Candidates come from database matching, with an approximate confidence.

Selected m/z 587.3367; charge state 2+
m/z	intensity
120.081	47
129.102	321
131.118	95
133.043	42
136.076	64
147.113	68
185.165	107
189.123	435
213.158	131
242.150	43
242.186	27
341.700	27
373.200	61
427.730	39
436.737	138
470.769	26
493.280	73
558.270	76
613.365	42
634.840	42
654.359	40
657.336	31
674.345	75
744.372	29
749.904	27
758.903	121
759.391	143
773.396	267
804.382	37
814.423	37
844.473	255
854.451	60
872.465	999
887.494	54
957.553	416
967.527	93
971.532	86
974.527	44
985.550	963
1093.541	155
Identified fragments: 189.12 (y2 +VA); 242.19 (b2 +IK); 613.37 (b7); 773.40 (b8 +C(+57.02)); 872.47 (b9 +V); 436.74 (b9(2+)); 985.55 (b10 +L); 493.28 (b10(2+)); 854.45 (b9-H2O); 427.73 (b9-H2O(2+)); 844.47 (a9); 957.55 (a10); 185.17 (int VL-CO); 213.16 (int VL); 133.04 (immonium C(cam))
Top hit: IKSVGGAC(+57.02)VLVA, 0.90
Mods: carbamidomethylation on C8; Chemical formula: C51H92N14O15S; Monoisotopic mass: 1172.6587 Da; Precursor error: +0.1 ppm; Cleavages seen: 5 of 11; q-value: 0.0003; Source protein: Large ribosomal subunit protein uL15 (RPL27A, P46776); Position in protein: 137-148; Stretches of unproven order: I1-K2, S3-A7, V11-A12

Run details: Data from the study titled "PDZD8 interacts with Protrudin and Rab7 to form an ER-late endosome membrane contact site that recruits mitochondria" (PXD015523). The biological material was derived from Homo sapiens. Recorded for this sample: strain: HCT116; material: cells; treatment: DSP crosslinking; extract: immunoprecipitation, on-bead tryptic digest. Protease used: trypsin. Instrument of acquisition: Q Exactive Plus. The peak lists were processed by MaxQuant, which moves fragments of known charge to their 1+ m/z.